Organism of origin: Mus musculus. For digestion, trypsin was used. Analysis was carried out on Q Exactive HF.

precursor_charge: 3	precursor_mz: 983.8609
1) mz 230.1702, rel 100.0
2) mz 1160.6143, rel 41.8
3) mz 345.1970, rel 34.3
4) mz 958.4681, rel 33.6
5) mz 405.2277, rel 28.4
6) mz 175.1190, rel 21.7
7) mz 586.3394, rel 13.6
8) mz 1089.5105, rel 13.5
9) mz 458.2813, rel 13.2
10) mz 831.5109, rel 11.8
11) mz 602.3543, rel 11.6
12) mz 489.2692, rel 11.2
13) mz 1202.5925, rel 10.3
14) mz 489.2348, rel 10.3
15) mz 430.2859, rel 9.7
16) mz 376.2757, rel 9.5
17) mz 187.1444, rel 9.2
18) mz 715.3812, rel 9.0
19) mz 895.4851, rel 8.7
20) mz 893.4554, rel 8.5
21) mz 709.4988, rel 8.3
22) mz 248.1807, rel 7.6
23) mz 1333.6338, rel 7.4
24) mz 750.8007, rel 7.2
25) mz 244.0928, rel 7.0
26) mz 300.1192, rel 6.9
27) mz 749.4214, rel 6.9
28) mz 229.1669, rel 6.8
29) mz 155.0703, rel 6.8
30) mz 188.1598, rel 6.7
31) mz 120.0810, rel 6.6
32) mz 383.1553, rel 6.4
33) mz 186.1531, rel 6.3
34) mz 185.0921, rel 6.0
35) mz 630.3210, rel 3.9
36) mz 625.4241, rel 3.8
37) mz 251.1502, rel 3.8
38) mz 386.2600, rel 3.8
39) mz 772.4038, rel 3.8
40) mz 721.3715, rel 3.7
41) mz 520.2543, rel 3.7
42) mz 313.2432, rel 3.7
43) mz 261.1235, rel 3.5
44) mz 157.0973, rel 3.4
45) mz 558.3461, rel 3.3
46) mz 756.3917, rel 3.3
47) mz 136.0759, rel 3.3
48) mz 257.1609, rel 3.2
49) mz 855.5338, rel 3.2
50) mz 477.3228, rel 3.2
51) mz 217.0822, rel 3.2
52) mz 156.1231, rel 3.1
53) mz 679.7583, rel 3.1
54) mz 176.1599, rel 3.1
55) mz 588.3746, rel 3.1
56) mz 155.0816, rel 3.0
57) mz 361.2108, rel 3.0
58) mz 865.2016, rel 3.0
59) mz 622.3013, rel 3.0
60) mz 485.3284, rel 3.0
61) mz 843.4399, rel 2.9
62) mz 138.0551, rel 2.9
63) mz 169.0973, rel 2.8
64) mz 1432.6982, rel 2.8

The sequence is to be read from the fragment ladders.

Taking the precursor at m/z 983.8609 with its charge of 3+, we get a neutral mass of 2948.561 Da.

Reading the y ions from the C-terminus, with water plus a proton (19.018) as the start:
y1 175.1190: +156.1012 = R
y3 405.2277: +230.1087 = a gap (could be E + T, or M + V, in either order)
y4 520.2543: +115.0266 = D
y? 893.4554: +373.2011 = a gap, not read here
y? 1160.6143: +267.1589 = a gap, not read here
From the last y ion to the whole peptide (MH+): 1788.95 = a gap, not read here

Starting from a proton (1.007), the b series reads from the N-terminus:
b1 345.1970: +344.1897 = D with the terminal +229.16
b2 458.2813: +113.0843 = L/I
b3 586.3394: +128.0581 = Q
b4 715.3812: +129.0418 = E
b5 772.4038: +57.0226 = G
b6 843.4399: +71.0361 = A
b7 958.4681: +115.0282 = D
b8 1089.5105: +131.0424 = M
b9 1202.5925: +113.0820 = L/I
b10 1333.6338: +131.0413 = M
b11 1432.6982: +99.0644 = V

Between the cleavages of b 1432.6982 and y 1160.6143, by the precursor mass: 357.26 = K(+229.16)

The steps fix [TMT6plex]-DLQEGADMLMVK[TMT6plex]<gap 267.1589><gap 373.2011>D<gap 230.1087>R, where a mass stands for residues that they leave open. I and L are not distinguished.

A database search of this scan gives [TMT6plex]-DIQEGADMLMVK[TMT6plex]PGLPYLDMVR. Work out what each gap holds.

267.1589: PGL, 267.158 by calculation
373.2011: PYL, 373.200 by calculation
230.1087: MV, 230.109 by calculation
Calculated mass 2948.558 Da; observed 2948.561 Da.

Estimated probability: 0.99
Peaks accounted for: 175.1190: y1 +R, 405.2277: y3 +MV, 520.2543: y4 +D, 893.4554: y7 +PYL, 1160.6143: y10 +PGL, 345.1970: b1 +[TMT6plex]-D, 458.2813: b2 +I, 586.3394: b3 +Q, 715.3812: b4 +E, 772.4038: b5 +G, 843.4399: b6 +A, 958.4681: b7 +D, 1089.5105: b8 +M, 1202.5925: b9 +L, 1333.6338: b10 +M, 1432.6982: b11 +V, 895.4851: b12 2+ +K[TMT6plex], 257.1609: y2-NH3, 430.2859: a2, 558.3461: a3, 155.0816: int. PG, 244.0928: int. GAD, 261.1235: int. PY, 489.2348: int. PYLD, 588.3746: int. MVK[TMT6plex], 625.4241: int. K[TMT6plex]PGL, 136.0759: imm. Y, 230.1702: tag ion